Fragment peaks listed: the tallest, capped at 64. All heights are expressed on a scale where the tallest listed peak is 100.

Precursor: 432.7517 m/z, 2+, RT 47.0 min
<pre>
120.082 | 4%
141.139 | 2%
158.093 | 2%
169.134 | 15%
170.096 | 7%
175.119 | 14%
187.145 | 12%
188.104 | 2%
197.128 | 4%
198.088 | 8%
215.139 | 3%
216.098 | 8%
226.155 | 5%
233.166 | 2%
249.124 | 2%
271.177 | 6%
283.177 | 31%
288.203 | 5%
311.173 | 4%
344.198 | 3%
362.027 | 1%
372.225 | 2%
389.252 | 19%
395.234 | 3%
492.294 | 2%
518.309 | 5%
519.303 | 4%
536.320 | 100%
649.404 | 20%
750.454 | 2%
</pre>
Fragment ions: 536.320 y4, 649.404 y5, 389.252 y3, 175.119 y1, 187.145 TI-CO internal, 216.098 b3, 198.088 b3-H2O, 271.177 y2-NH3, 518.309 y4-H2O, 288.203 y2, 197.128 TI-H2O internal, 120.082 imm. F, 311.173 b4-H2O, 395.234 y7-H2O^2, 215.139 TI internal, 372.225 y3-NH3, 158.093 y1-NH3, 188.104 a3, 750.454 y6, 249.124 FT internal
Top hit: GGTIFTIR [high, 99%]
Elemental formula: C39H65N11O11
Calculated mass: 863.4865 Da
Precursor mass error: +2.7 ppm
Bonds covered: 6 of 7
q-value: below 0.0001
Measured neutral mass: 863.489 Da

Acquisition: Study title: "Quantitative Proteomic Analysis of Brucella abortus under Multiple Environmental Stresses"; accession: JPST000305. Species sampled: Brucella abortus. Conditions of this sample: strain: 104-M; material: cells. Protease: trypsin. Data acquired on Q Exactive.